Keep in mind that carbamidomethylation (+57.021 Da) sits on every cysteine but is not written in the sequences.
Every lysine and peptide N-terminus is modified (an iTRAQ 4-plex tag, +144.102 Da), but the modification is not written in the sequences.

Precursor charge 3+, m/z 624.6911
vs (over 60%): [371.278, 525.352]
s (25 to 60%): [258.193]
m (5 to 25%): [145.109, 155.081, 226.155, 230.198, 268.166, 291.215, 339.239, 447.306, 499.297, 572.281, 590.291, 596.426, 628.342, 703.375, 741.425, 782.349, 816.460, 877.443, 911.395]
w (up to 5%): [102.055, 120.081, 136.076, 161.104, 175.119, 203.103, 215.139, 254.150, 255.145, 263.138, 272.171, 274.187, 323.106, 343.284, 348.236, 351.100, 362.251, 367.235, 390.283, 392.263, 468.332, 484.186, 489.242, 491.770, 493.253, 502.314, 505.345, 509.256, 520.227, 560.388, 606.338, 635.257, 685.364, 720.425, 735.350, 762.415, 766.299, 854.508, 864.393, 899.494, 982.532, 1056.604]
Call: ETNTLITTILEVQPR
Confidence: very high
Other candidates: -
PTMs: only the fixed ones
Theoretical neutral mass: 1871.0486 Da
Error: +1.5 ppm
Cleavages seen: 10 of 14
Taxon: Mus musculus
Neutral mass: 1871.051 Da
Peak assignments: 102.055 (imm(E)), 145.109 (cleaved tag), 175.119 (y_1), 255.145 (y_2-NH3), 272.171 (y_2), 489.242 (b_3), 499.297 (y_4), 572.281 (b_4-H2O), 590.291 (b_4), 628.342 (y_5), 685.364 (b_5-H2O), 703.375 (b_5), 741.425 (y_6), 816.460 (b_6), 854.508 (y_7), 899.494 (b_7-H2O), 1056.604 (y_9)

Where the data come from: organism=Mus musculus. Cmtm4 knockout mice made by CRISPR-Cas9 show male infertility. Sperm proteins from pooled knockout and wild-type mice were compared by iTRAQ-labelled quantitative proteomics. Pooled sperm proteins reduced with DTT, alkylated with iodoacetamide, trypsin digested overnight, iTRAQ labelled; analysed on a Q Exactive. The sample: material: sperm; itraq mix: Cmtm4 knockout and wild type. Cleaved with trypsin. What were the spectra measured on? Q Exactive.